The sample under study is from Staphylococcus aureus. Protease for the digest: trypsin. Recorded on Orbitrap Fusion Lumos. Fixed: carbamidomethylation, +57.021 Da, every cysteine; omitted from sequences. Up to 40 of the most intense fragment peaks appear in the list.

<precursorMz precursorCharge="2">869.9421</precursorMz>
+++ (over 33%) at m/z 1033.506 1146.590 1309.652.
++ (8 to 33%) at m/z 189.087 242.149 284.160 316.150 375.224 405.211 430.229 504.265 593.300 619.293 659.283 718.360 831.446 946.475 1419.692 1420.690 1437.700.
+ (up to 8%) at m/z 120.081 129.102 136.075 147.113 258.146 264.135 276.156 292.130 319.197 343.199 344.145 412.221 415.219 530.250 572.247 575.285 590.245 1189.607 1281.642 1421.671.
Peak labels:
y_1 +K: 147.113
y_2 +E: 276.156
y_3 +V: 375.224
y_4 +E: 504.265
y_5 +D: 619.293
y_6 +V: 718.360
y_7 +L: 831.446
y_8 +D: 946.475
y_9 +S: 1033.506
y_10 +I: 1146.590
y_11 +Y: 1309.652
y_12 +Q: 1437.700
b_2 +ST: 189.087
b_4 +IQ: 430.229
b_5 +Y: 593.300
y_1-18: 129.102
y_2-18: 258.146
y_12-18: 1419.692
y_12-17: 1420.690
b_3-18: 284.160
b_4-18: 412.221
b_5-18: 575.285
internal IQ: 242.149
internal QY-28: 264.135
internal QY: 292.130
internal ISD: 316.150
internal TIQ: 343.199
internal VDE: 344.145
internal IQY: 405.211
internal SDLV: 415.219
Y immonium: 136.075
Assignment: STIQYISDLVDEVEK
Probability: 0.99
PTMs: none | Formula: C76H123N17O29 | Calculated monoisotopic mass: 1737.8673 Da | Explained intensity: 90% | Backbone bonds with an ion: 13 of 14 | Neutral mass: 1737.870 Da